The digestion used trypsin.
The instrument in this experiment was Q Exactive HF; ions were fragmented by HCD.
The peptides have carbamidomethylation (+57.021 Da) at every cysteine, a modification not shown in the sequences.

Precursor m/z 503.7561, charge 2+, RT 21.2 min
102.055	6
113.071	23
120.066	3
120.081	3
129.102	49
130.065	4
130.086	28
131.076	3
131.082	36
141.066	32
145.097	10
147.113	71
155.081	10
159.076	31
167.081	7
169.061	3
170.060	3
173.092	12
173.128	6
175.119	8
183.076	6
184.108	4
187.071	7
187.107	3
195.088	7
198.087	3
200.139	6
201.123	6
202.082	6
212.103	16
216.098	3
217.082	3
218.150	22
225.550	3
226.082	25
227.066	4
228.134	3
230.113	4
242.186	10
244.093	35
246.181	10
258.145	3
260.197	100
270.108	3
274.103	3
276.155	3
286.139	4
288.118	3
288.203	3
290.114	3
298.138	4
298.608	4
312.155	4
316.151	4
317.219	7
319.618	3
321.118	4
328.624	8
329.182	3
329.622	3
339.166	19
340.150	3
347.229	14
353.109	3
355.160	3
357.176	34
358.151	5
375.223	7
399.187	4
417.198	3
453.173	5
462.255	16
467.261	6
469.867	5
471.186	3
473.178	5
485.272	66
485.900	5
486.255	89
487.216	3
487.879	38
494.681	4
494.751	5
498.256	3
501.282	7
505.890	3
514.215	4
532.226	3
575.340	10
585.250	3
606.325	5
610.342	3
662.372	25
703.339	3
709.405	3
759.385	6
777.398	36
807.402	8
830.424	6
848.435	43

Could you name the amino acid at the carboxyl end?
Lysine, written K.

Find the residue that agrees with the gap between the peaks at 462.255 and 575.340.
A residue mass of 113.084, that of leucine or isoleucine (L/I), matches the observed gap of 113.085.

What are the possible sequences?
- GTADSLDTVK | very strong

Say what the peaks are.
y1-H2O+ 129.102, y1-NH3+ 130.086, a2+ 131.082, b2-H2O+ 141.066, y1+ 147.113, b2+ 159.076, b3-H2O+ 212.103, b3+ 230.113, y2+ 246.181, int(TAD-H2O) 270.108, int(ADS) 274.103, int(TAD) 288.118, int(DSL-H2O) 298.138, int(DSL) 316.151, y3+ 347.229, int(SLDT) 417.198, y4+ 462.255, p-H2O++ 494.751, y5+ 575.340, y6+ 662.372, y7-H2O+ 759.385, y7+ 777.398, y8-H2O+ 830.424, y8+ 848.435

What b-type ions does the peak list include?
b2 and b3.